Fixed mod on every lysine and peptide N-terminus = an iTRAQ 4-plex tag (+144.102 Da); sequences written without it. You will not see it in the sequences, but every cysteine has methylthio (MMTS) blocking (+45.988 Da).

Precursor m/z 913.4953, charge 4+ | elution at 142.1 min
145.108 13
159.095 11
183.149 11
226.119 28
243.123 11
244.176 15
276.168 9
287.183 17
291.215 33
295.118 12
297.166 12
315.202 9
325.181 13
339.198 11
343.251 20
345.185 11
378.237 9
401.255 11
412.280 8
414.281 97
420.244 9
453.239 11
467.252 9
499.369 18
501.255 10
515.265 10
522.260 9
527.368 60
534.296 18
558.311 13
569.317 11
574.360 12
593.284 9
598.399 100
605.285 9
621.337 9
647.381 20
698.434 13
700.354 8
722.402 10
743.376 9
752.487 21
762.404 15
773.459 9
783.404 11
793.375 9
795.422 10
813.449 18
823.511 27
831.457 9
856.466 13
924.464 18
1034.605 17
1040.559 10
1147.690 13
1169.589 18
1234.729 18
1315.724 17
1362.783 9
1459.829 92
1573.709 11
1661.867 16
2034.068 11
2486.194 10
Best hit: VVAIAPGAIQTPINQSVWSDPQSLKDLNEK (firm)
Mods: only the fixed ones; Theoretical neutral mass: 3650.0045 Da; Intensity explained: 61%; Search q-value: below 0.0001; Protein match: SDR family NAD(P)-dependent oxidoreductase (DN052_14700, A0A2W1KBA0); Residues: 184-213; Precursor neutral mass: 3649.952 Da; Residues the ladder does not order: P6-G7, I9-Q15, S16-W18, S19-D20, N28-E29
What each peak is: whole tag 145.108 | internal-PQ 226.119 | b1 244.176 | y1 291.215 | b2 343.251 | b3 414.281 | a4 499.369 | b4 527.368 | y3 534.296 | y7^2 574.360 | b5 598.399 | y4 647.381 | internal-PQSLK 698.434 | b7 752.487 | y5 762.404 | b8 823.511 | y12^2 831.457 | y6 1034.605 | y7 1147.690 | y8 1234.729 | y9 1362.783 | y10 1459.829 | y12 1661.867 | y15 2034.068

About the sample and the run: The specimen is from Acidithiobacillus ferrooxidans ATCC 53993. Sample details: strain: ATCC 53993; material: cells; itraq mix: control (114), adapted to 100 mM CdSO4 (115), 60 min shock in 75 mM CdSO4 (116). For digestion, trypsin was used. Spectra were acquired on TripleTOF 5600.